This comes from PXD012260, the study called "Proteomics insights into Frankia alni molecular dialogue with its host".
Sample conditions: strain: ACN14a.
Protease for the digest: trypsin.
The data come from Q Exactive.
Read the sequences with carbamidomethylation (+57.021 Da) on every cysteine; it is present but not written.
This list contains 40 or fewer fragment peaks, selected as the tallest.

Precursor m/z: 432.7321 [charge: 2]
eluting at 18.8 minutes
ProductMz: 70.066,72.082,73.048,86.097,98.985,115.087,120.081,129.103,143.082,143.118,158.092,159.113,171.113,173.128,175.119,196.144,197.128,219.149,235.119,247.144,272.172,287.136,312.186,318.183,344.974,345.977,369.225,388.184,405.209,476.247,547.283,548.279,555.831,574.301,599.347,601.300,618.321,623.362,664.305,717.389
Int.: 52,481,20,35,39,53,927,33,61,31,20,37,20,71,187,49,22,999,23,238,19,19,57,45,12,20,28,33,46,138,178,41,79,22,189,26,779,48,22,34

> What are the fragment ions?
219.15 a2
120.08 imm(F)
618.32 y6
72.08 imm(V)
247.14 b2
175.12 y1
547.28 y5
476.25 y4
143.08 internal-AA
115.09 internal-AA-CO
405.21 y3
318.18 b3
717.39 y7
388.18 y3-NH3
143.12 internal-VA-CO
601.30 y6-NH3
158.09 y1-NH3
171.11 internal-VA
287.14 y2-NH3

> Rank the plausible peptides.
FVAAATER
Probability correct: 0.99
Other candidates: n/a

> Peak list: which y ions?
y1, y3, y4, y5, y6 and y7.

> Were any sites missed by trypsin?
There are none.

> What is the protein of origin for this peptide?
Short-chain dehydrogenase/reductase SDR (FRAAL1958, Q0RPC5), residues 71 to 78.